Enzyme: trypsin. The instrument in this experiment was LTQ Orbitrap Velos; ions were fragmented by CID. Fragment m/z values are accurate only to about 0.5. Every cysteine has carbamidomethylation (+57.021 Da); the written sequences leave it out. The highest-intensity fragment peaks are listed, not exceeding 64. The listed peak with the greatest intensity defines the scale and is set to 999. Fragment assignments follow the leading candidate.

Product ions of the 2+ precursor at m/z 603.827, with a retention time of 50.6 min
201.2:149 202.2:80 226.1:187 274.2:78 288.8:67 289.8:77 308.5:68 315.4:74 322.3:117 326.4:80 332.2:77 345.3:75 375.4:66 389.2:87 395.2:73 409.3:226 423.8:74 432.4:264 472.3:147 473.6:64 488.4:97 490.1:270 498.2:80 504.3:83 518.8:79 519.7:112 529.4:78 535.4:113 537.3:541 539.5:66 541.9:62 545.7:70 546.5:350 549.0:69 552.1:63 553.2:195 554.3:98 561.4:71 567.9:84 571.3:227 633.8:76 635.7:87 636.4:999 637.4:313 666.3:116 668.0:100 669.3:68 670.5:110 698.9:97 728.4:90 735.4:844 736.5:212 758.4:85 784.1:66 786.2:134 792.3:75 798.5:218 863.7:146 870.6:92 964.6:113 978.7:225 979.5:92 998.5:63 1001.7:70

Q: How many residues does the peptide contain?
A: Number of residues: 10.

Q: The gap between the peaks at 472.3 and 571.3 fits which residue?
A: Observed 99.0, residue mass 99.1, matched to valine (V).

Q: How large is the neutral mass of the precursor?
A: In daltons, 1205.639, from (m/z − 1.00728) × 2.

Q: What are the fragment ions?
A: 636.4 (y5), 735.4 (y6), 537.3 (y4), 546.5 (y9^2+), 637.4 (y5 isotope), 490.1 (y8^2+), 432.4 (y7^2+), 571.3 (b5), 409.3 (y3), 978.7 (y8), 798.5 (b7), 736.5 (y6 isotope), 201.2 (a2), 472.3 (b4), 863.7 (y7), 322.3 (y2), 670.5 (b6)

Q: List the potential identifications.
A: DLDKVVQSFR [confident, 99%]

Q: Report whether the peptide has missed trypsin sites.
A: 1, namely after K4.

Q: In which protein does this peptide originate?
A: Uncharacterized protein C6orf203 (C6orf203, A0A0B8RTW2), residues 134 to 143.

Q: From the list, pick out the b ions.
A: b4, b5, b6 and b7.

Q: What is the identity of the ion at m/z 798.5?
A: At m/z 798.5 the ion is b7, which denotes the first 7 residues (DLDKVVQ), charge 1+.